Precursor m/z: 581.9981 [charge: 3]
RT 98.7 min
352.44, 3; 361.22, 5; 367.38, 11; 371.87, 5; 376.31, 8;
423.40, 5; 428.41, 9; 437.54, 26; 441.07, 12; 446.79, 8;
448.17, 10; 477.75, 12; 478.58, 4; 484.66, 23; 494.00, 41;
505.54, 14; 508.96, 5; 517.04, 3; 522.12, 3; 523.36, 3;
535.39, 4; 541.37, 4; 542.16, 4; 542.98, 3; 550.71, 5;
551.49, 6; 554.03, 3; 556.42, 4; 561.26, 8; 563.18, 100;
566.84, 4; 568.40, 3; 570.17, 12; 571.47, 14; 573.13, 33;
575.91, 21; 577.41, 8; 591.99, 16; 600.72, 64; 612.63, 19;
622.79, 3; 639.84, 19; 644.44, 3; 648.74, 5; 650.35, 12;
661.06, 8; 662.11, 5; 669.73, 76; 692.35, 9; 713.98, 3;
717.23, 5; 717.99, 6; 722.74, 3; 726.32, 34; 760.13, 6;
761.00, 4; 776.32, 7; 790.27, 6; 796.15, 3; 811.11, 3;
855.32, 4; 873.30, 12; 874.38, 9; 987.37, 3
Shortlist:
- [TMT6plex]-SIPQEAVQTLSSVR	fairly confident
Modified residues: a TMT 6/10/11-plex tag on the N-terminus; Chemical formula: C72[13C]4H131N20[15N]O25; Precursor error: -0.3 ppm; Share of listed intensity explained: 9%; Cleavages seen: 5 of 13; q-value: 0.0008; Source protein: Tetratricopeptide repeat protein 27 (Ttc27, Q8CD92); Residues: 783-796
Annotated peaks:
y3: 361.22
b6²⁺: 428.41
y4: 448.17
b7²⁺: 477.75
y5: 561.26
b10-H2O²⁺: 639.84
b11²⁺: 692.35

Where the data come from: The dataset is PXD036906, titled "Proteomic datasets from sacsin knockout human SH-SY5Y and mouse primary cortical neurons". Biological source: Mus musculus. Peptides were produced with trypsin as the protease. Ions fragmented via CID. Fragment masses are of low resolution, good to about 0.5 m/z.